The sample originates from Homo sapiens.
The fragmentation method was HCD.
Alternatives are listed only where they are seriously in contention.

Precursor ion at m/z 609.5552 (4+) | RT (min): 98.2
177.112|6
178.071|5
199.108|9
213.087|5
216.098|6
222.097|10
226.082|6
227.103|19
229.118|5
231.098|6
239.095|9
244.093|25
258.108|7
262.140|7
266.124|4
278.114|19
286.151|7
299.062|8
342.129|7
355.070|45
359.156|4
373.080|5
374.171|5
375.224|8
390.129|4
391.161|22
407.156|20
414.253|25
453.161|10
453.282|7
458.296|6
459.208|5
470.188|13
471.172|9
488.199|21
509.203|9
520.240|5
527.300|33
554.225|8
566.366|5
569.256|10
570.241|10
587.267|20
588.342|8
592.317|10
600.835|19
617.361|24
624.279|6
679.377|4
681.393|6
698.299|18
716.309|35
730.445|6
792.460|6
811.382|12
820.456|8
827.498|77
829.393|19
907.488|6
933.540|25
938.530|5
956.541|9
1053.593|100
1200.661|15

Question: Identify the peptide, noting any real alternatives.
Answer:
1. QETEVELYNEFPEPIKLDKN (very high, 99%)

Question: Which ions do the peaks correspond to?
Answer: y5 617.36, y6 730.45, y7 827.50, y7^2 414.25, y8 956.54, y9 1053.59, y9^2 527.30, y10 1200.66, y10^2 600.84, b2 258.11, b3 359.16, b4 488.20, b5 587.27, b6 716.31, b7 829.39, y8-18 938.53, y10-17^2 592.32, b3-17 342.13, b4-18 470.19, b4-17 471.17, b5-18 569.26, b5-17 570.24, b6-18 698.30, b7-18 811.38, internal PE-28 199.11, internal ET-18 213.09, internal NE-28 216.10, internal NE-18 226.08, internal PE 227.10, internal EV 229.12, internal ET 231.10, internal NE 244.09, internal YN 278.11, internal EFP 374.17, internal NEF 391.16, internal YNE 407.16, internal ETEV 459.21, internal ELYN 520.24, internal YNEF 554.23